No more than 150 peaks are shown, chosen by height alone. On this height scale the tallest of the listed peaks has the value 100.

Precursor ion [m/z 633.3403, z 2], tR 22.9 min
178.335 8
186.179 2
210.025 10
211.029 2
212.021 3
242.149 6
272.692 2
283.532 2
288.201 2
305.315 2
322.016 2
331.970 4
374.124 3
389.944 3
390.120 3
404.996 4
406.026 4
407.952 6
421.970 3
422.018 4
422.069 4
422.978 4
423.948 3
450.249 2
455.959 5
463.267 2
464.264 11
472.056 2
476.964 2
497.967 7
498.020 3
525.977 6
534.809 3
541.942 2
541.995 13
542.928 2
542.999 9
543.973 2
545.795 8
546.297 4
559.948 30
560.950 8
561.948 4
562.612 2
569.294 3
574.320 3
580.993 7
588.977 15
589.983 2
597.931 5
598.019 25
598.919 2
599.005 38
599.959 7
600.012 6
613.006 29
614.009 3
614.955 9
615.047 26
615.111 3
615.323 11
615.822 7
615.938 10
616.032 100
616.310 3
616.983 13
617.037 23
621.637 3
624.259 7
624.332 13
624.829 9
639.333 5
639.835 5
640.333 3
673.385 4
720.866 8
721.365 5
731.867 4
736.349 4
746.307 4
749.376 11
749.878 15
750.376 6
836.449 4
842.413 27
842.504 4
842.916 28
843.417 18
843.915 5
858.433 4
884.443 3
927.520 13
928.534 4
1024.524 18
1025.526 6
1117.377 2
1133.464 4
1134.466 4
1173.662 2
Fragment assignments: 574.320 y5, 673.385 y6, 836.449 y7, 1024.524 y9, 242.149 b2, 624.332 precursor-H2O(2+), 624.829 precursor-H2O(2+)+i, 1025.526 y9+i
Best match: LQSTYVEGLQK, 0.90
Theoretical neutral mass: 1264.6663 Da
Intensity explained: 8%
Cleavages seen: 4 of 10
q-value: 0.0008
Neutral mass: 1264.666 Da
Order not shown by the fragments: L1-Q2, S3-T4, E7-K11

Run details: Organism of origin: Staphylococcus aureus. Activity-based protein profiling was used to find active retaining glycosidases in methicillin-resistant Staphylococcus aureus as possible drug targets. Live USA300 JE2 cells were labelled with a cocktail of three biotinylated glycosidase probes or with DMSO vehicle, in three biological replicates, and the probe-bound proteins were enriched on streptavidin and identified by LC-MS/MS. Candidate enzymes were then tested by CRISPRi silencing for growth, biofilm formation and virulence. Sample conditions: strain: USA300 JE2; material: cells; medium: tryptic soy agar with 100 mM MgCl2; time: 24 h growth; extract: streptavidin enrichment of probe-labelled proteins. Enzyme: trypsin. Peptides were fragmented with CID and the spectra were recorded on LTQ Orbitrap.